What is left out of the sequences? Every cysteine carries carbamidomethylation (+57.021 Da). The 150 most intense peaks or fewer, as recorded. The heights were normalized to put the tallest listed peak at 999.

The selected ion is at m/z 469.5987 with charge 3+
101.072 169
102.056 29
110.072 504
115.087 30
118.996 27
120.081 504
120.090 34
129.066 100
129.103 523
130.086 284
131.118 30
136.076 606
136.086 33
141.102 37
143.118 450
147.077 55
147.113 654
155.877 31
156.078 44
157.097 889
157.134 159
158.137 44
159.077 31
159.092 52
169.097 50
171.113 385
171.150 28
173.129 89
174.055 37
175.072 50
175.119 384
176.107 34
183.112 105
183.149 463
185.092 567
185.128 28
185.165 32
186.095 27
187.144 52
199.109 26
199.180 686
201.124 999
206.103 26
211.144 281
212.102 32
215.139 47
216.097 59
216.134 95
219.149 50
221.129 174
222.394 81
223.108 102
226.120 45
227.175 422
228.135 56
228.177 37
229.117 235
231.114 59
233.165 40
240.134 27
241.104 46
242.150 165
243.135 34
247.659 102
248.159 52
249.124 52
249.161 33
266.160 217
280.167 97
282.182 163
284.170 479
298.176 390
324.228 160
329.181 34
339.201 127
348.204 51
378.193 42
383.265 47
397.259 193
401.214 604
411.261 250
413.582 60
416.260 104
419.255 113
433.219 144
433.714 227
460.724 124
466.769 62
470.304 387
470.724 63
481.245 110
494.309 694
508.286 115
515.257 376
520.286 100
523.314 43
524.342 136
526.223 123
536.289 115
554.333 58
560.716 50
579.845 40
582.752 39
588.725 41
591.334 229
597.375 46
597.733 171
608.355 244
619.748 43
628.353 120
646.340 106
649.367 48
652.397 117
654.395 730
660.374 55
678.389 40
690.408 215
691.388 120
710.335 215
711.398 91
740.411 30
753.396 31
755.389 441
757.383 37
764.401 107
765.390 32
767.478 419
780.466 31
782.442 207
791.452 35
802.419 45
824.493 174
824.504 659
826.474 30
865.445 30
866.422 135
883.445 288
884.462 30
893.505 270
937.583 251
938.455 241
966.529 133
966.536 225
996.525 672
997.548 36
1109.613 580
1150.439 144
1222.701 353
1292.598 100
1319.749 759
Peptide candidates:
  SPLLLQM[Oxidation]NPIHK 0.99
Modified residues: oxidation on M7 | Share of listed intensity explained: 40% | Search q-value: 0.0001
Ions assigned: a2+ (157.097) | y11+ (1319.749) | y4+ (494.309) | y8+ (996.525) | y1+ (147.113) | y9+ (1109.613) | b2+ (185.092) | y1-H2O+ (129.103) | immonium H (110.072) | y2+ (284.170) | y6+ (755.389) | b3+ (298.176) | y10+ (1222.701) | y7+ (883.445) | y1-NH3+ (130.086) | b4+ (411.261) | y5+ (608.355) | y5-NH3+ (591.334) | y7-NH3++ (433.714) | y2-H2O+ (266.160) | y3+ (397.259) | immonium Q (101.072) | internal PLL (324.228) | b5+ (524.342) | y7-NH3+ (866.422) | y6-CH4SO+ (691.388) | b6+ (652.397) | y4++ (247.659) | b3-H2O+ (280.167) | y11++ (660.374) | y4++ iso1 (248.159) | internal PIH (348.204) | a4+ (383.265) | y6++ (378.193) | b2+ iso1 (186.095)

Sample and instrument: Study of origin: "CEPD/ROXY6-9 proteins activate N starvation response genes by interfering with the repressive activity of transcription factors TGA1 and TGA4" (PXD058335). Origin (species): Arabidopsis thaliana. Sample details: strain: Col-0; material: root; treatment: biotin 150 µM, 1 h; extract: streptavidin pull-down of biotinylated proteins. Enzyme: trypsin. Note that the instrument was Q Exactive HF. Note that fragments of known charge are reported as if singly charged.